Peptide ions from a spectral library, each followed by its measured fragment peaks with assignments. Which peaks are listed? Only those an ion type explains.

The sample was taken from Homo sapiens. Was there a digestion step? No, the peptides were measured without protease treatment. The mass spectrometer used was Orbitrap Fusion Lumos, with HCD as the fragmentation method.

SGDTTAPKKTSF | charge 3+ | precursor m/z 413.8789
117.066, 32 [a2]
120.081, 23 [imm. F]
127.050, 11 [b2-18]
145.061, 41 [b2]
166.086, 24 [y1]
171.077, 16 [internal TS-18]
173.055, 9 [internal GD]
189.087, 21 [internal TS]
199.071, 9 [internal DT-18]
217.082, 16 [internal DT]
226.155, 33 [internal PK]
253.118, 17 [y2]
256.092, 9 [internal GDT-18]
257.197, 10 [internal KK]
260.087, 9 [b3]
274.103, 11 [internal GDT]
354.207, 28 [y6^2]
354.249, 20 [internal PKK]
389.726, 22 [y7^2]
440.251, 17 [y8^2]
455.299, 9 [internal PKKT]
482.262, 22 [y4]
490.774, 29 [y9^2]
542.328, 14 [internal PKKTS]
548.288, 38 [y10^2]
567.793, 15 [y11-18^2]
576.798, 44 [y11^2]
610.357, 14 [y5]
689.399, 12 [y6-18]
707.409, 100 [y6]
778.448, 32 [y7]
879.493, 17 [y8]
Probability correct: 99%

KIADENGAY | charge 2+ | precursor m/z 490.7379
136.076, 56 [imm. Y]
182.081, 100 [y1]
253.118, 8 [y2]
313.223, 5 [b3]
336.172, 7 [b6^2]
364.682, 7 [b7^2]
428.250, 7 [b4]
557.291, 10 [b5]
700.365, 8 [a7]
710.347, 10 [b7-18]
711.335, 11 [b7-17]
728.358, 55 [b7]
771.399, 15 [a8]
781.382, 15 [b8-18]
782.371, 21 [b8-17]
799.394, 37 [b8]
Probability correct: 99%

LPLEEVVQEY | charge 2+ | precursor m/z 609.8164
136.076, 70 [imm. Y]
182.081, 100 [y1]
183.149, 11 [a2]
211.144, 11 [b2]
293.113, 88 [y2-18]
311.122, 8 [y2]
324.227, 9 [b3]
340.186, 21 [internal PLE]
421.171, 14 [y3-18]
469.230, 35 [internal PLEE]
568.296, 43 [internal PLEEV]
582.315, 25 [b5]
653.390, 26 [a6]
667.366, 25 [internal PLEEVV]
681.381, 85 [b6]
752.454, 13 [a7]
780.450, 39 [b7]
908.508, 19 [b8]
1037.551, 12 [b9]
Probability correct: 99%